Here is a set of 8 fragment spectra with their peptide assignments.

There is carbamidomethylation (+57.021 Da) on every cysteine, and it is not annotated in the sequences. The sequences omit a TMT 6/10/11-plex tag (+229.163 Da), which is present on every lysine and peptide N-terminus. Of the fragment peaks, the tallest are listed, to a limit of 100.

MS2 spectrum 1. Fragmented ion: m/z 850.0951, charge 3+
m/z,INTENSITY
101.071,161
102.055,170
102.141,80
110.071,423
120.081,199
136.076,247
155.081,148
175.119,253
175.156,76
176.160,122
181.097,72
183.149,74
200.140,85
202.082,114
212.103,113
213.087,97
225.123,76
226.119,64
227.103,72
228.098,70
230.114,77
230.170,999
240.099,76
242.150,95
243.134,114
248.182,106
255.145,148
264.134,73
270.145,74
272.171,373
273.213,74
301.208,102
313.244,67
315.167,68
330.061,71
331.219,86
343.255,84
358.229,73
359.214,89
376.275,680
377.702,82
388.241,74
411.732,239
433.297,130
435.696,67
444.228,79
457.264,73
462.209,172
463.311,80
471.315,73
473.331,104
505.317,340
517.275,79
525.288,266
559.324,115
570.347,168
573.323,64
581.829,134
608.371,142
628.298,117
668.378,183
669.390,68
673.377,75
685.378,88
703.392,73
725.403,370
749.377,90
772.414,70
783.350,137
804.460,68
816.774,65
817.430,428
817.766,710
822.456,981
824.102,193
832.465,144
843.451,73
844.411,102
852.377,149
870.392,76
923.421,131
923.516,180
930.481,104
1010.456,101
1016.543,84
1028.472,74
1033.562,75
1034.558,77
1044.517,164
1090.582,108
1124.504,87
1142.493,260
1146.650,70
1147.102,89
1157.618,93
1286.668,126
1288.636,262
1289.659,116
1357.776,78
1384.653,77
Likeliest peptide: ASS(ph)IDSASNIELQTPGYEK (prob. 95%)
Theoretical neutral mass: 2547.2511 Da
Bonds covered: 9 of 18
Species: Rattus norvegicus
Order not fixed by the main ion series: S3-D5, S6-N9, I10-T14
Fragment annotation:
ion	m/z
imm Q	101.071
imm E	102.055
imm Y	136.076
internal PG	155.081
internal SN	202.082
internal QT-H2O	212.103
internal IE-H2O	225.123
internal QT	230.114
cleaved tag	230.170
internal LQ	242.150
internal IE	243.134
a1	273.213
b1	301.208
internal SNI	315.167
y1	376.275
b2	388.241
y5²⁺	411.732
b3-H3PO4	457.264
y2	505.317
y7-H2O²⁺	517.275
b4-H3PO4	570.347
y3	668.378
b5-H3PO4	685.378
y4	725.403
b5	783.350
precursor-H3PO4³⁺	817.430
precursor-H3PO4³⁺+i	817.766
y5	822.456
precursor-NH3³⁺	844.411
b6-H2O	852.377
b8-H3PO4	930.481
y7-H2O	1033.562
y7-H2O+i	1034.558
b9-H3PO4	1044.517
b9	1142.493

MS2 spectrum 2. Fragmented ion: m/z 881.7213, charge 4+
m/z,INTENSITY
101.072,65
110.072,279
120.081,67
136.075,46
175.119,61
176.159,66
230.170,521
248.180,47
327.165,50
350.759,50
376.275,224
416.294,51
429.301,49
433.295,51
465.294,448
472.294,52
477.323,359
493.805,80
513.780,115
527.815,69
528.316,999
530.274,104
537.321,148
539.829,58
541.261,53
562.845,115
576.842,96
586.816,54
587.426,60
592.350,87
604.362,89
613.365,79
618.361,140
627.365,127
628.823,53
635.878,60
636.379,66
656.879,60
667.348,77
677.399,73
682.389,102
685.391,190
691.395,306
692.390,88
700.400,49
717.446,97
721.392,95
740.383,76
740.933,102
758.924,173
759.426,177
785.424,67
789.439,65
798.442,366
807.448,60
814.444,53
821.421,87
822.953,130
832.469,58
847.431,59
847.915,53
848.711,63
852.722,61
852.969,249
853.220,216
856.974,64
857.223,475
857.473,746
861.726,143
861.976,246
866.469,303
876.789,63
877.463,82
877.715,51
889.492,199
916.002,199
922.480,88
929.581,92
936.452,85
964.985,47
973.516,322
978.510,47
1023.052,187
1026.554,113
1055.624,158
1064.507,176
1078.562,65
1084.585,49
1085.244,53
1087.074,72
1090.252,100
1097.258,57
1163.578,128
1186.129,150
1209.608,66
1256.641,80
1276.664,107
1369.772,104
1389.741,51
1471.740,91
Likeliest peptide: KLGGDGS(ph)PTQVDVSQFGSFKEDTK (prob. 99%)
Theoretical neutral mass: 3522.8419 Da
Bonds covered: 20 of 23
Species: Rattus norvegicus
Order not fixed by the main ion series: G3-D5, P8-T9
Fragment annotation:
ion	m/z
imm Q	101.072
imm F	120.081
cleaved tag	230.170
internal PTQ	327.165
b2²⁺	350.759
y1	376.275
b5²⁺	465.294
y2	477.323
b6²⁺	493.805
b7-H3PO4²⁺	528.316
y5²⁺	539.829
internal PTQVD	541.261
b8-H3PO4²⁺	576.842
b1	587.426
y3	592.350
y6-H2O²⁺	604.362
y6²⁺	613.365
b9-H3PO4²⁺	627.365
y7²⁺	656.879
b9-H2O²⁺	667.348
y8²⁺	685.391
b10-H3PO4²⁺	691.395
y4	721.392
b10²⁺	740.383
b11-H3PO4²⁺	740.933
y9²⁺	758.924
y9²⁺+i	759.426
b12-H3PO4²⁺	798.442
y10-NH3²⁺	814.444
y10²⁺	822.953
b12²⁺	847.431
precursor-H3PO4⁴⁺	857.223
precursor-H3PO4⁴⁺+i	857.473
y11²⁺	866.469
precursor-NH3⁴⁺	877.463
precursor-NH3⁴⁺+i	877.715
y12²⁺	916.002
b5	929.581
y13²⁺	973.516
y14²⁺	1023.052
b7-H3PO4	1055.624
y15-NH3²⁺	1078.562
y15²⁺	1087.074
y17²⁺	1186.129
y8	1369.772

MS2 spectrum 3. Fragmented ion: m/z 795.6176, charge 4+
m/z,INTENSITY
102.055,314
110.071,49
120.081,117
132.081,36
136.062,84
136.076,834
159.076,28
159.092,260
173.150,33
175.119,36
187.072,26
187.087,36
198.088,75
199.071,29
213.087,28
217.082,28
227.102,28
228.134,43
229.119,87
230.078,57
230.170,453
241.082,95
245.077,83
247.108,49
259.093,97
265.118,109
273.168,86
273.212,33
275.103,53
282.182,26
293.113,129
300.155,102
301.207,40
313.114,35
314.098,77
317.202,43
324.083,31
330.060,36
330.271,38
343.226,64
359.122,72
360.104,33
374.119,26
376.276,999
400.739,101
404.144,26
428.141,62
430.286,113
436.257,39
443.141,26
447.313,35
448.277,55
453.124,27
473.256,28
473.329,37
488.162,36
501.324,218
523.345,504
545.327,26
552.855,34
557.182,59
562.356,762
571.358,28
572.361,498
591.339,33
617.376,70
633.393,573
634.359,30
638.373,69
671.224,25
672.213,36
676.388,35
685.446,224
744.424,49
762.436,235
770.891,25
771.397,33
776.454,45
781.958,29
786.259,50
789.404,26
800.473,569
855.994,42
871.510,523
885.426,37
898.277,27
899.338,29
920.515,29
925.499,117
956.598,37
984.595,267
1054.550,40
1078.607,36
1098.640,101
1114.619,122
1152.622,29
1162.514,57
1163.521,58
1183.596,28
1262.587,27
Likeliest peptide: SLAALDALNT(ph)DDENDEEEYEAWK (prob. 99%)
Theoretical neutral mass: 3178.4273 Da
Bonds covered: 15 of 22
Order not fixed by the main ion series: T10-E17
Fragment annotation:
ion	m/z
imm E	102.055
imm Y	136.076
internal DA-CO	159.076
imm W	159.092
internal DA	187.072
internal DE-CO	217.082
internal LN	228.134
internal LD	229.119
internal ND	230.078
cleaved tag	230.170
internal EE-H2O	241.082
internal DE	245.077
internal EE	259.093
internal EY-CO	265.118
y2-NH3²⁺	273.168
internal EY-H2O	275.103
internal EY	293.113
internal ALD	300.155
b1	317.202
internal DEN	359.122
internal DDE	360.104
internal DEE	374.119
y1	376.276
b2	430.286
a3	473.329
internal ENDE	488.162
b3	501.324
y2-NH3	545.327
y2	562.356
b4	572.361
y3	633.393
b5	685.446
y4-H2O	744.424
y4	762.436
b6	800.473
b7	871.510
y5	925.499
a8	956.598
b8	984.595
y6	1054.550
b9	1098.640

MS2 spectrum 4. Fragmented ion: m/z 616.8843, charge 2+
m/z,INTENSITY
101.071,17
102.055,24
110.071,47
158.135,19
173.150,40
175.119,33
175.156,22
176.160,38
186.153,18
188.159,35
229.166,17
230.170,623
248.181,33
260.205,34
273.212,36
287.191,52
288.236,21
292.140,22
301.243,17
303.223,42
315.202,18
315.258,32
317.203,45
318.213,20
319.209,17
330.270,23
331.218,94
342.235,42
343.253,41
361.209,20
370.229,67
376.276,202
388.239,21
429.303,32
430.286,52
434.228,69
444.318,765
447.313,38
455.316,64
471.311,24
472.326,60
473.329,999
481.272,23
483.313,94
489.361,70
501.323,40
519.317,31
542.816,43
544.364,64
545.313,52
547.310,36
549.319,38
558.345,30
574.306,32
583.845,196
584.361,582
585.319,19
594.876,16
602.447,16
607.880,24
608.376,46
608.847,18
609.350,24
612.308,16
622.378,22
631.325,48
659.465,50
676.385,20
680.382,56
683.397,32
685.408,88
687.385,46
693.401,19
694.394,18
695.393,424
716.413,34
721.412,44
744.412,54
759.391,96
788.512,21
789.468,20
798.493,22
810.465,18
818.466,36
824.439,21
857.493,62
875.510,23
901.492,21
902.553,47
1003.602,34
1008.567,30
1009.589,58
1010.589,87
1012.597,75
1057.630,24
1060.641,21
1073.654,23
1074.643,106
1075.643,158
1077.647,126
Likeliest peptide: TNEGILK (prob. 90%)
Theoretical neutral mass: 1231.7542 Da
Bonds covered: 6 of 6
Order not fixed by the main ion series: none
Fragment annotation:
ion	m/z
imm E	102.055
cleaved tag	230.170
a1	303.223
b1	331.218
y1	376.276
y2	489.361
b3	574.306
y3	602.447
precursor-H2O²⁺	607.880
precursor-NH3²⁺	608.376
b4	631.325
y4	659.465
a5	716.413
b5	744.412
y5	788.512
b6	857.493
y6	902.553

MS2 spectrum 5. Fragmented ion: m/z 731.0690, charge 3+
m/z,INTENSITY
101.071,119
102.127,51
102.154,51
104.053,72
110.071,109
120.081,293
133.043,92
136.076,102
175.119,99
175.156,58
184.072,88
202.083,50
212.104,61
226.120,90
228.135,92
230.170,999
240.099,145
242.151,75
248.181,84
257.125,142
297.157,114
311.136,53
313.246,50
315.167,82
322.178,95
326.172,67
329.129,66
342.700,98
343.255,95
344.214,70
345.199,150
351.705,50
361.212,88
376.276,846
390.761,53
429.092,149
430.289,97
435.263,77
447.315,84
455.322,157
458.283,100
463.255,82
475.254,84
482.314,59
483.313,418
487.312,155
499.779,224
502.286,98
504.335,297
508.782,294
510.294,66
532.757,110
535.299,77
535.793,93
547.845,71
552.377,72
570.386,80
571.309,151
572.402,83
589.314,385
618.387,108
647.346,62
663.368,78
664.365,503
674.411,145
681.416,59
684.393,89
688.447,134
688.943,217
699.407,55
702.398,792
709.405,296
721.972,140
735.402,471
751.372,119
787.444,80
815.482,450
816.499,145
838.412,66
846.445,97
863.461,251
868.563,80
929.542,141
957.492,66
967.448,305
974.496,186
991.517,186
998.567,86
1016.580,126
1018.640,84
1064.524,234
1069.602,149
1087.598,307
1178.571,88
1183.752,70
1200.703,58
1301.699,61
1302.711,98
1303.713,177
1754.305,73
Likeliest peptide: NASSILNSAIQQACQK (prob. 99%)
Theoretical neutral mass: 2190.1832 Da
Bonds covered: 12 of 15
Species: Rattus norvegicus
Order not fixed by the main ion series: A2-S3, N7-A9
Fragment annotation:
ion	m/z
imm Q	101.071
imm C(cam)	133.043
cleaved tag	230.170
internal LNS-H2O	297.157
internal LNS	315.167
b1	344.214
y1	376.276
y2-NH3	487.312
b3	502.286
y2	504.335
b4-H2O	571.309
b4	589.314
y3	664.365
b5-H2O	684.393
b5	702.398
y4	735.402
b6	815.482
y5	863.461
y6-NH3	974.496
y6	991.517
b9	1087.598

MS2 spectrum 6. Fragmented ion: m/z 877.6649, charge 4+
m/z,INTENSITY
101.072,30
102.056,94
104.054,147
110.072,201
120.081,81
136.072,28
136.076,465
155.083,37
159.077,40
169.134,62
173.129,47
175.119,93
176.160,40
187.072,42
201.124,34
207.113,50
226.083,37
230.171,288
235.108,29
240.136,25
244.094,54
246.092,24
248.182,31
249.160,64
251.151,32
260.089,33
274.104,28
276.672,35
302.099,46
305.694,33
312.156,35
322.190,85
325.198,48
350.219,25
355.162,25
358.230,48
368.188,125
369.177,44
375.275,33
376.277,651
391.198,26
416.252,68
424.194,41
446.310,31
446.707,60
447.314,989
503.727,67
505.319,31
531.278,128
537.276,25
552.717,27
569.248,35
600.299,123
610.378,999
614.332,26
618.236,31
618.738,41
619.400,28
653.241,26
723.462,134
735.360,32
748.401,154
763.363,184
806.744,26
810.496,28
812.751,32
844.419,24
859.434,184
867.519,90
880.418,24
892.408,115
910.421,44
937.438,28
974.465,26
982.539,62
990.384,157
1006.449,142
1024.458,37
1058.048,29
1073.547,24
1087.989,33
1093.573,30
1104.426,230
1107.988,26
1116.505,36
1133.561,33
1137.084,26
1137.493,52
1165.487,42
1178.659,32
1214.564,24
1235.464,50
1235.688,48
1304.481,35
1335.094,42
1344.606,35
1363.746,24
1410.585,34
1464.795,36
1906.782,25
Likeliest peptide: WDS(ph)YENMSADGEVLHTQGPVDGSLYAK (prob. 99%)
Theoretical neutral mass: 3506.6107 Da
Bonds covered: 19 of 26
Order not fixed by the main ion series: S3-E5, D10-L14, P19-V20
Fragment annotation:
ion	m/z
imm Q	101.072
imm E	102.056
imm M	104.054
imm H	110.072
imm Y	136.076
internal GP	155.083
internal SA	159.077
internal SL-CO	173.129
internal AD	187.072
internal SL	201.124
internal YA-CO	207.113
internal EN-H2O	226.083
cleaved tag	230.171
internal YA	235.108
internal EN	244.094
internal NM	246.092
internal LH	251.151
internal DGS	260.089
internal SAD	274.104
internal DGE	302.099
y3²⁺	305.694
internal PVD	312.156
internal VLH	350.219
internal GPVD	369.177
y1	376.277
b1	416.252
internal HTQG	424.194
y2	447.314
b2	531.278
b3-H3PO4	600.299
y3	610.378
y4	723.462
b4-H3PO4	763.363
y5	810.496
y6	867.519
b5-H3PO4	892.408
y7	982.539
b5	990.384
b6-H3PO4	1006.449
y18²⁺	1058.048
b17-H3PO4²⁺	1087.989
y19²⁺	1093.573
b6	1104.426
b18-H3PO4²⁺	1116.505
y20²⁺	1137.084
b7-H3PO4	1137.493
b18²⁺	1165.487
y9	1178.659
b20-H3PO4²⁺	1214.564
b7	1235.464
y10	1235.688
b8-H2O	1304.481
y11	1363.746
b10-H3PO4	1410.585
y12	1464.795
b14	1906.782

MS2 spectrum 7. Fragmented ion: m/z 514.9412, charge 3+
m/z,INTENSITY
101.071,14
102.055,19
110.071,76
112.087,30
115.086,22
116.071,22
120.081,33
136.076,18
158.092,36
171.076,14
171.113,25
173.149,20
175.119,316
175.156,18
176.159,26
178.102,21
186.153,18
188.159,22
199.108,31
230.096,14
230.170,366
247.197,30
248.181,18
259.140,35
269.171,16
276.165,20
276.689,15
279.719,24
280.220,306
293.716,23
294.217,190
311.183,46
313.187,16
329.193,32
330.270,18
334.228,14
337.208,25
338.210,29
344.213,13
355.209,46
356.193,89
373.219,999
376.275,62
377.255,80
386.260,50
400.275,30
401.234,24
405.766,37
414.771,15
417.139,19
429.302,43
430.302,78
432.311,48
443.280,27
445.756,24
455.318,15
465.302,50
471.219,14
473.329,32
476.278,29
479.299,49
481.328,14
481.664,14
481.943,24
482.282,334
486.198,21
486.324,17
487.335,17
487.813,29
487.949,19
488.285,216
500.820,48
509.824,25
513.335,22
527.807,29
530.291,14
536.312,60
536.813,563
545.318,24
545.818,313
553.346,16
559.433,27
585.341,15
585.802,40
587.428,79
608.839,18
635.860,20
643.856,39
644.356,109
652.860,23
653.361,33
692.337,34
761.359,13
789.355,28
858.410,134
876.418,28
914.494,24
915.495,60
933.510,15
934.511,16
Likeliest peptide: KPS(ph)GFDPTR (prob. 99%)
Theoretical neutral mass: 1541.8009 Da
Bonds covered: 5 of 8
Species: Rattus norvegicus
Order not fixed by the main ion series: P2-S3, G4-D6
Fragment annotation:
ion	m/z
imm R-NH3	112.087
imm F	120.081
y1-NH3	158.092
internal PT-CO	171.113
y1	175.119
internal PT	199.108
cleaved tag	230.170
y2-NH3	259.140
y2	276.165
b1²⁺	294.217
b2-NH3²⁺	334.228
y3-H2O	355.209
y3-NH3	356.193
y3	373.219
b3-H3PO4²⁺	377.255
b4-H3PO4²⁺	405.766
y4-NH3	471.219
b5-H3PO4²⁺	479.299
precursor-H3PO4³⁺	482.282
b6-H3PO4²⁺	536.813
a1	559.433
b7-H3PO4²⁺	585.341
b6²⁺	585.802
b1	587.428
b8-H3PO4²⁺	635.860
y6	692.337
y7-H3PO4	761.359
y8-H3PO4	858.410

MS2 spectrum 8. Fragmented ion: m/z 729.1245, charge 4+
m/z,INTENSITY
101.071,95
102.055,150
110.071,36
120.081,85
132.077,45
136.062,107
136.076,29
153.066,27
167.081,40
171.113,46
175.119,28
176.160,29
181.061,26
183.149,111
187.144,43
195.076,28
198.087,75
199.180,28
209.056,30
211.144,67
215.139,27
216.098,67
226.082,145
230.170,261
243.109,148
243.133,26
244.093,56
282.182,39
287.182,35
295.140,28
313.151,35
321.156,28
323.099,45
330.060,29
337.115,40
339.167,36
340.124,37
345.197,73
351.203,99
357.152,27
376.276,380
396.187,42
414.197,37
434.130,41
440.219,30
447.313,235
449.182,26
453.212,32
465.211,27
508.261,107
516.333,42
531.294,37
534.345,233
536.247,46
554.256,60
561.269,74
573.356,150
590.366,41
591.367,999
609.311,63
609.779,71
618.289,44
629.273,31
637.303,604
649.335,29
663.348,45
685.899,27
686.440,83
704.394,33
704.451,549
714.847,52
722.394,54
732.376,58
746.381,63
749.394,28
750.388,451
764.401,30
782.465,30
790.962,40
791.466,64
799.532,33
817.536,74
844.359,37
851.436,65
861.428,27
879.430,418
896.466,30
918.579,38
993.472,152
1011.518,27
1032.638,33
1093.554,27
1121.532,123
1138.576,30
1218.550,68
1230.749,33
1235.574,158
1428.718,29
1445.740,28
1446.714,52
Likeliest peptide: DYEIENQNPLAS(ph)PTNTLLGSAK (prob. 95%)
Theoretical neutral mass: 2912.4574 Da
Bonds covered: 15 of 21
Species: Rattus norvegicus
Order not fixed by the main ion series: P9-N15
Fragment annotation:
ion	m/z
imm Q	101.071
imm E	102.055
imm Y	136.076
internal LG	171.113
internal PL-CO	183.149
internal TL-CO	187.144
internal TN-H2O	198.087
internal PL	211.144
internal TL	215.139
internal TN	216.098
internal EN-H2O	226.082
cleaved tag	230.170
internal NQ	243.109
internal EI	243.133
internal EN	244.093
internal PLA	282.182
y4-H2O²⁺	287.182
internal PTN-H2O	295.140
internal PTN	313.151
b1	345.197
internal NQN	357.152
y1	376.276
internal PTNT	414.197
y2	447.313
internal PLAS(ph)	449.182
b2	508.261
y3-H2O	516.333
y3	534.345
y4-H2O	573.356
y4	591.367
a3	609.311
b3	637.303
y12-H3PO4²⁺	685.899
y5-H2O	686.440
y5	704.451
a4	722.394
b4-H2O	732.376
b4	750.388
y14-H3PO4²⁺	790.962
y14-H3PO4²⁺+i	791.466
y6-H2O	799.532
y6	817.536
a5	851.436
b5	879.430
y7	918.579
b6	993.472
b7	1121.532
b8-NH3	1218.550
b8	1235.574

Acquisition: This sample is of Rattus norvegicus origin. Digested with trypsin. Data acquired on LTQ Orbitrap Elite.